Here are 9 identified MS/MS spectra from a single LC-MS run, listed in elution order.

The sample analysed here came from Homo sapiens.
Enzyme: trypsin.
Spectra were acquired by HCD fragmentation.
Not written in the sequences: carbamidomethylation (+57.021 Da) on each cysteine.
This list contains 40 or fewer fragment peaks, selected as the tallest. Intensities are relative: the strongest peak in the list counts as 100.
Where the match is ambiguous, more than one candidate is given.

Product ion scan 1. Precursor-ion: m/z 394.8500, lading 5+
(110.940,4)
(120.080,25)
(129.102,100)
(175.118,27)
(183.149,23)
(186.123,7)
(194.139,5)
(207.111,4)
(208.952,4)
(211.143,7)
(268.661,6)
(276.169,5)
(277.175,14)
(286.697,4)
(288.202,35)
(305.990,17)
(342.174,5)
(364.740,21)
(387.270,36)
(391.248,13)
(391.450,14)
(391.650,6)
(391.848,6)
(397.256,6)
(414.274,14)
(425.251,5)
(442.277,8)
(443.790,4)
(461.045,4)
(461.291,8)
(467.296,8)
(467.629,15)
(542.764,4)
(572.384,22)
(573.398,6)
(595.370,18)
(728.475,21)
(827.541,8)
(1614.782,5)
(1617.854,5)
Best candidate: KKN[Deamidated]AKPLSFKVGVGKVIR
Posterior probability: 98%
From protein: Peptidyl-prolyl cis-trans isomerase FKBP3 (FKBP3, Q00688); Observed mass: 1969.214 Da; Order taken from the database: N3-K5, P6-L7, S8-K10, G12-V13, G14-K15
Peak assignments:
imm F	120.080
b2++	129.102
y1	175.118
int(PL-CO)	183.149
int(GK)	186.123
y3++	194.139
int(PL)	211.143
int(FK)	276.169
b5-H2O++	277.175
y5++	286.697
y2	288.202
y7++	364.740
y3	387.270
b7++	391.248
y8++	414.274
b4-H2O	425.251
y13+++	467.296
y5	572.384
y11++	595.370
y7	728.475
y8	827.541

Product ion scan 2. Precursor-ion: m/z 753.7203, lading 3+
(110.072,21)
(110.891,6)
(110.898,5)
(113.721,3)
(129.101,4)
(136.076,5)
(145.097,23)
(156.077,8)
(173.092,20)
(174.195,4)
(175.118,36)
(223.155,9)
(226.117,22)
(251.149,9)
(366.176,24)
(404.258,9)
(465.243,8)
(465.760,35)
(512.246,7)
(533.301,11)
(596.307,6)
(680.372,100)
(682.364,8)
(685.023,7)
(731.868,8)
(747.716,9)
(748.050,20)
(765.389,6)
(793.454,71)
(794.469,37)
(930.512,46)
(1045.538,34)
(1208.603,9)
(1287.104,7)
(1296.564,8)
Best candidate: TANKDHLVTAYN[Deamidated]HLFETKR
Posterior probability: 99%
From protein: Peptidyl-prolyl cis-trans isomerase FKBP3 (FKBP3, Q00688); Observed mass: 2258.139 Da; Order taken from the database: T1-A2, N3-A10, T17-K18
Peak assignments:
imm H	110.072
imm Y	136.076
a2	145.097
b2	173.092
y1	175.118
int(HL-CO)	223.155
int(HL)	251.149
int(DHL)	366.176
y3	404.258
int(DHLV)	465.243
y7++	465.760
b5-H2O	512.246
y4	533.301
y5	680.372
y12-NH3++	731.868
precursor-H2O+++	747.716
precursor-NH3+++	748.050
y6	793.454
y7	930.512
y8	1045.538
y9	1208.603

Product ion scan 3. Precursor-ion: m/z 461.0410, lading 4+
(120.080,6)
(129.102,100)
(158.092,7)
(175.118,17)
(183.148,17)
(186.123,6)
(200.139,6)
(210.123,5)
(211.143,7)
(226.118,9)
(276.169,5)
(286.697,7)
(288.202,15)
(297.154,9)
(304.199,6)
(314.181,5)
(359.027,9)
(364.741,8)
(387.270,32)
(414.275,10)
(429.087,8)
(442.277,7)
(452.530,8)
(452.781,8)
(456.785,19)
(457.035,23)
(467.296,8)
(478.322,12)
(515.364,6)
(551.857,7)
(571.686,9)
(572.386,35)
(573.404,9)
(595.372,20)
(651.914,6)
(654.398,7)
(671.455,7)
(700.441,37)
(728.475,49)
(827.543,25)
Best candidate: KNAKPLSFKVGVGKVIR
Posterior probability: 99%
From protein: Peptidyl-prolyl cis-trans isomerase FKBP3 (FKBP3, Q00688); Observed mass: 1840.135 Da; Order taken from the database: N2-A3
Peak assignments:
imm F	120.080
y1-NH3	158.092
y1	175.118
int(PL-CO)	183.148
int(GK)	186.123
int(AK)	200.139
int(PL)	211.143
b2-NH3	226.118
int(FK)	276.169
y5++	286.697
y2	288.202
b3-NH3	297.154
b3	314.181
y7++	364.741
y3	387.270
y8++	414.275
b4	442.277
precursor-NH3++++	456.785
precursor-NH3++++ isotope	457.035
y13+++	467.296
y9++	478.322
y4	515.364
y10++	551.857
y16+++	571.686
y5	572.386
y11++	595.372
y12++	651.914
y6	671.455
y13++	700.441
y7	728.475
y8	827.543

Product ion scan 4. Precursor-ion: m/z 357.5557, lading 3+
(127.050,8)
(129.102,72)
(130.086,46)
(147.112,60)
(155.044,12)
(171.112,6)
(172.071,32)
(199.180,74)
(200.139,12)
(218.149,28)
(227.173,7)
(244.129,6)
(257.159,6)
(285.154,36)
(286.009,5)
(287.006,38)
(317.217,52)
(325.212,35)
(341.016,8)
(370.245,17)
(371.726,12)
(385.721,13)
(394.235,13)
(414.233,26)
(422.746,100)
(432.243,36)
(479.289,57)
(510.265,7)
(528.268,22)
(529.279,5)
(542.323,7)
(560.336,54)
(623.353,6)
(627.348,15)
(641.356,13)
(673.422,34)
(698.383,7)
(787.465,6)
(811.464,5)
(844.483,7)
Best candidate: LLGNIKN[Deamidated]VAK
Posterior probability: 99%
From protein: Peptidyl-prolyl cis-trans isomerase FKBP3 (FKBP3, Q00688); Observed mass: 1069.645 Da; Order taken from the database: none
Peak assignments:
y1-H2O	129.102
y1-NH3	130.086
y1	147.112
int(LG)	171.112
int(GN)	172.071
a2	199.180
y2-H2O	200.139
y2	218.149
b2	227.173
int(KN[Deamidated])	244.129
int(LGN)	285.154
y3	317.217
y7-NH3++	385.721
y7++	394.235
y8-NH3++	414.233
y8++	422.746
y4	432.243
y9++	479.289
y5	560.336
y6	673.422
y7	787.465
y8	844.483

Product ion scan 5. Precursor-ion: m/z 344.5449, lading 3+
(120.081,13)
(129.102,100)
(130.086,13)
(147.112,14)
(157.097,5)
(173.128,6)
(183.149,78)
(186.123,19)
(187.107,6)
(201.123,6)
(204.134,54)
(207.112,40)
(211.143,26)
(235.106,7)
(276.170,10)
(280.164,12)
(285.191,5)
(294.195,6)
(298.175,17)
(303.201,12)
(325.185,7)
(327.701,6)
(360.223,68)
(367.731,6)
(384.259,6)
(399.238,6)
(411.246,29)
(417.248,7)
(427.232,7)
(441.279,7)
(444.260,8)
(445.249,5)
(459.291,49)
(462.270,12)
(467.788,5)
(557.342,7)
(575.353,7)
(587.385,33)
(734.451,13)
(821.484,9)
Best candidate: PLSFKVGVGK
Posterior probability: 99%
From protein: Peptidyl-prolyl cis-trans isomerase FKBP3 (FKBP3, Q00688); Observed mass: 1030.613 Da; Order taken from the database: none
Peak assignments:
imm F	120.081
y1-H2O	129.102
y1-NH3	130.086
y1	147.112
int(VG)	157.097
int(LS-CO)	173.128
a2	183.149
y2-H2O	186.123
y2-NH3	187.107
int(LS)	201.123
y2	204.134
int(SF-CO)	207.112
b2	211.143
int(SF)	235.106
int(FK)	276.170
b3-H2O	280.164
y3-H2O	285.191
y6++	294.195
b3	298.175
y3	303.201
b6-H2O++	327.701
y4	360.223
y7++	367.731
int(KVGV)	384.259
y8++	411.246
b4-H2O	427.232
y5	459.291
int(SFKV)	462.270
y9++	467.788
y6	587.385
y7	734.451
y8	821.484

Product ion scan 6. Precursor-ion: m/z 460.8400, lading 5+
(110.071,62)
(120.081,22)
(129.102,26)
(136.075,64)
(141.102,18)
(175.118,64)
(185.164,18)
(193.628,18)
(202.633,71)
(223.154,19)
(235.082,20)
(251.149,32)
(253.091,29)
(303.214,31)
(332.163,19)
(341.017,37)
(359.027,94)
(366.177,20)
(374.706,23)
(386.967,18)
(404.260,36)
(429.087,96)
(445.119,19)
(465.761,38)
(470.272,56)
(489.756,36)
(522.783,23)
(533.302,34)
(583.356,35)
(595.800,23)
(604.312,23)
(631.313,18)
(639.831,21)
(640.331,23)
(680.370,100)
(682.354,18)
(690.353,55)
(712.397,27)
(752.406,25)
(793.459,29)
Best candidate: [Acetyl]-TANKDHLVTAYNHLFETKR
Posterior probability: 99%
From protein: Peptidyl-prolyl cis-trans isomerase FKBP3 (FKBP3, Q00688); Observed mass: 2299.164 Da; Order taken from the database: T1-V8
Peak assignments:
imm H	110.071
imm F	120.081
imm Y	136.075
y1	175.118
y3-H2O++	193.628
y3++	202.633
int(HL-CO)	223.154
int(HL)	251.149
int(DH)	253.091
y2	303.214
int(DHL)	366.177
y3	404.260
y7++	465.761
y8++	522.783
y4	533.302
y9-NH3++	595.800
y9++	604.312
y10-NH3++	631.313
y10++	639.831
y10++ isotope	640.331
y5	680.370
y11++	690.353
y6	793.459

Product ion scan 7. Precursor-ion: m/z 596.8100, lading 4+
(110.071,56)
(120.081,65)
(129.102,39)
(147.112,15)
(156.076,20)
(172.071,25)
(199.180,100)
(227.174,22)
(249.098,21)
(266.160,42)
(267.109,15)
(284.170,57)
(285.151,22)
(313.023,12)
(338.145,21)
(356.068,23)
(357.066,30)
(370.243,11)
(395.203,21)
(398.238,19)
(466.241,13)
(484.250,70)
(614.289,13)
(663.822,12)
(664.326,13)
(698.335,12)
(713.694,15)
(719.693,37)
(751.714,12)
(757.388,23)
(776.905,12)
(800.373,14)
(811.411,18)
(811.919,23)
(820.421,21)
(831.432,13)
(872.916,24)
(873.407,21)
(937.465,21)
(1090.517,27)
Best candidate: [Acetyl]-KDIIKFLQEHGSDSFLAEHK
Posterior probability: 90%
From protein: Peptidyl-prolyl cis-trans isomerase FKBP3 (FKBP3, Q00688); Observed mass: 2383.211 Da; Order taken from the database: K1-K5, F6-E9, G11-D13, S14-L16, A17-E18
Peak assignments:
imm H	110.071
imm F	120.081
y1-H2O	129.102
y1	147.112
y2-H2O	266.160
y2	284.170
int(AEH)	338.145
y3-H2O	395.203
y4-H2O	466.241
y4	484.250
y11++	614.289
y7	831.432
y15++	872.916
y10	1090.517

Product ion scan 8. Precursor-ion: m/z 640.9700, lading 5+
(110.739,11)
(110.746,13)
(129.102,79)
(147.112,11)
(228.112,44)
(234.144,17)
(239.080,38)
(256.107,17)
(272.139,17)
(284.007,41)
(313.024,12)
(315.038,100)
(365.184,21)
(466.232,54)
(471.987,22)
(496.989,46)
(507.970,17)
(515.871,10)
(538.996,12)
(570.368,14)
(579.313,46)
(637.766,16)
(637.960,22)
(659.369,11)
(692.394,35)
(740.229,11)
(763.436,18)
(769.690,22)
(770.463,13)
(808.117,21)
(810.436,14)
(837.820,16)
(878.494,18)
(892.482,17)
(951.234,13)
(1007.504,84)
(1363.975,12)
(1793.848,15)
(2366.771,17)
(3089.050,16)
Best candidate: KKNAKPLSFKVGVGKVIRGWDEALLTMSK
Posterior probability: 90%
From protein: Peptidyl-prolyl cis-trans isomerase FKBP3 (FKBP3, Q00688); Observed mass: 3199.814 Da; Order taken from the database: N3-K5, P6-W20
Peak assignments:
b2++	129.102
y1	147.112
y2	234.144
y3	365.184
y4	466.232
b5	570.368
y5	579.313
y6	692.394
y7	763.436
b21+++	770.463
y8	892.482
y9	1007.504

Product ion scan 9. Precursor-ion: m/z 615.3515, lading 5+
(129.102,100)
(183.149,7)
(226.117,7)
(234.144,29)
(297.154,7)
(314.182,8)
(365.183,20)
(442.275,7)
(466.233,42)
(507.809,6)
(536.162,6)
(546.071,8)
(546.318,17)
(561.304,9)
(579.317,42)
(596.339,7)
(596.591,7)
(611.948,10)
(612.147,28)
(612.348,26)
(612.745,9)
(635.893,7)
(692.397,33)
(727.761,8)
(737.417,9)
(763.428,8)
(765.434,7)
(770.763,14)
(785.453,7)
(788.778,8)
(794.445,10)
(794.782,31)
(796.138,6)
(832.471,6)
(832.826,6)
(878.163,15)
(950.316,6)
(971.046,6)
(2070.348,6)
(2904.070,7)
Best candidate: KNAKPLSFKVGVGKVIRGWDEALLTMSK
Posterior probability: 90%
From protein: Peptidyl-prolyl cis-trans isomerase FKBP3 (FKBP3, Q00688); Observed mass: 3071.721 Da; Order taken from the database: K1-A3, P5-K9, V10-D20, S27-K28
Peak assignments:
y1-H2O	129.102
b2-NH3	226.117
y2	234.144
b3-NH3	297.154
b3	314.182
y3	365.183
b4	442.275
y4	466.233
b9++	507.809
y5-H2O	561.304
y5	579.317
precursor-NH3^5	611.948
precursor-NH3^5 isotope	612.147
precursor-NH3^5 2nd isotope	612.348
y6	692.397
b20+++	727.761
y7	763.428
b21+++	770.763
b22+++	794.445